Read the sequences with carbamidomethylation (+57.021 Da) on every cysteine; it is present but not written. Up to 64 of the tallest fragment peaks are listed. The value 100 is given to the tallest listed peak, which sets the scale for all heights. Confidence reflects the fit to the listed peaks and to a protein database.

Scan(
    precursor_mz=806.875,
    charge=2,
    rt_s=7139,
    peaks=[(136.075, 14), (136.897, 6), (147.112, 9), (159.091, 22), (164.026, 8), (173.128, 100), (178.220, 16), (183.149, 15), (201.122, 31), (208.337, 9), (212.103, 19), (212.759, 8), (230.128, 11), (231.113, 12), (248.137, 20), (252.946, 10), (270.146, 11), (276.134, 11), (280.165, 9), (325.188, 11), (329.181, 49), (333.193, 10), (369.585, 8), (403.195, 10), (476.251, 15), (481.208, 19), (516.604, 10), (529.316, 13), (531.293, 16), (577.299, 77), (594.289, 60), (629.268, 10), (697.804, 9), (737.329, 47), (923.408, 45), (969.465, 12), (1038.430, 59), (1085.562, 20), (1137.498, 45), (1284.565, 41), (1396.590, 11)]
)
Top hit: SIQFVDWCPT(+27.99)GFK [probable]
Elemental formula: C75H105N17O21S; Theoretical neutral mass: 1611.7392 Da; Matched intensity: 63%; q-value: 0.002; Measured neutral mass: 1611.735 Da; Residues the ladder does not order: S1-I2, P9-F12
What each peak is: 147.11 y(1) | 159.09 immonium W | 173.13 a(2) | 201.12 b(2) | 248.14 int. QF-CO | 276.13 int. QF | 329.18 b(3) | 333.19 y(3)-H2O | 476.25 b(4) | 577.30 y(5) | 697.80 y(11)-H2O++ | 737.33 y(6) | 923.41 y(7) | 1038.43 y(8) | 1137.50 y(9) | 1284.57 y(10)

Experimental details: The sample under study is from Homo sapiens. Label-free quantitative proteomics of organelle (mitochondria)-enriched fractions of retinal pigment epithelium from human donor eyes, comparing donors without AMD (Minnesota Grading System stage 1) with donors with early AMD (stage 2). The aim is to find dysregulation of the RPE mitochondrial proteome during the transition from healthy aging to early AMD. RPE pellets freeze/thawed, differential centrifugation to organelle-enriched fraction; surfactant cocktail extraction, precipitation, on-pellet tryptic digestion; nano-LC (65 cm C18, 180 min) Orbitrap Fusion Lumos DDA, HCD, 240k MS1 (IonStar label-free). Conditions of this sample: material: retinal pigment epithelium, organelle-enriched fraction; clinical group: early AMD (Minnesota Grading System stage 2). Digestion was done with trypsin. Acquisition was done on Orbitrap Fusion Lumos.